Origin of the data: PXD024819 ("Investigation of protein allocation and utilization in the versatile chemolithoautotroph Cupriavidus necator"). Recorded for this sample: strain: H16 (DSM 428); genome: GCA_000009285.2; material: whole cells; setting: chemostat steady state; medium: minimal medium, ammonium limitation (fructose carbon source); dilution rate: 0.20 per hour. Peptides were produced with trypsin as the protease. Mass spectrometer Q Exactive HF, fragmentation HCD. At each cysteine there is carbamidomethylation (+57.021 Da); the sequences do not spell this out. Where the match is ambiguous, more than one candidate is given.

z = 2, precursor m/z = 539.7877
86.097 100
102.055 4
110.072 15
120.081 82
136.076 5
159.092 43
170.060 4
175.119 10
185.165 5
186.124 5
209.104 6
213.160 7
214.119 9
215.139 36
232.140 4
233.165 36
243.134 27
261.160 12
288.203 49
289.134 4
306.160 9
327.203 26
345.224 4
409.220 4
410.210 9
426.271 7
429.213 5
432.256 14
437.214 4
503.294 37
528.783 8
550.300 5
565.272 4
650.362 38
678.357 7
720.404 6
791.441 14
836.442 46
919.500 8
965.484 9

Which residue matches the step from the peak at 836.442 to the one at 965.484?
A residue mass of 129.043, that of glutamate (E), matches the observed gap of 129.042.

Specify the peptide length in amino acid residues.
A total of 9 residues.

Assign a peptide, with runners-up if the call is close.
IEWFASLGR
Match confidence: 0.99

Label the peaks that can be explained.
L/I immonium = 86.10, E immonium = 102.06, F immonium = 120.08, W immonium = 159.09, y1 = 175.12, a2 = 215.14, y2 = 232.14, b2 = 243.13, y3 = 345.22, y7-NH3^2+ = 410.21, b3 = 429.21, y4 = 432.26, y5 = 503.29, y6 = 650.36, y7 = 836.44, y8 = 965.48

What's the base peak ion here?
What appears at m/z 86.097 is L/I immonium, namely the immonium ion of leucine or isoleucine.